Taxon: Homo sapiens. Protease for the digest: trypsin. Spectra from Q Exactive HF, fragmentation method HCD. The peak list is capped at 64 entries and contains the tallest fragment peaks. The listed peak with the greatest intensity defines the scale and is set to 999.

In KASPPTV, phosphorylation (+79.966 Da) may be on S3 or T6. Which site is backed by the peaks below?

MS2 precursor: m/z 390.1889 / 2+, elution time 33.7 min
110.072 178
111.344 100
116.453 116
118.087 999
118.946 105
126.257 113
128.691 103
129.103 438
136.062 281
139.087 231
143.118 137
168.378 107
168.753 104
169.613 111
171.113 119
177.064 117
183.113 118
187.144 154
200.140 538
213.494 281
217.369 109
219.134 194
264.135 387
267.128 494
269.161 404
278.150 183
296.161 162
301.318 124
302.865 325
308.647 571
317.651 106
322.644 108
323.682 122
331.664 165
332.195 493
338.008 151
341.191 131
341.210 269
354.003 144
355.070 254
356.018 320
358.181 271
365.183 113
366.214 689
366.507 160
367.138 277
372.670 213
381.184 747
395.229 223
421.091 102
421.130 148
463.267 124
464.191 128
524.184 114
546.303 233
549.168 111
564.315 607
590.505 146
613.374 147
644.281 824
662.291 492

The modification is located at S3, i.e. KAS[Phospho]PPTV. Agreement with y2 at 219.134, b3 at 367.138 and b4 at 464.191 is found for S3 but not for T6.

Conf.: 99%
Fragment ions: y1 = 118.09, b2-NH3 = 183.11, b2 = 200.14, y2 = 219.13, b3-H3PO4 = 269.16, int(PPT-H2O) = 278.15, int(PPT) = 296.16, b6-H2O^2+ = 322.64, b4-H3PO4 = 366.21, b3 = 367.14, precursor-H2O^2+ = 381.18, y4-H2O = 395.23, b5-H3PO4 = 463.27, b4 = 464.19, b6-H3PO4 = 564.32, b6-H2O = 644.28, b6 = 662.29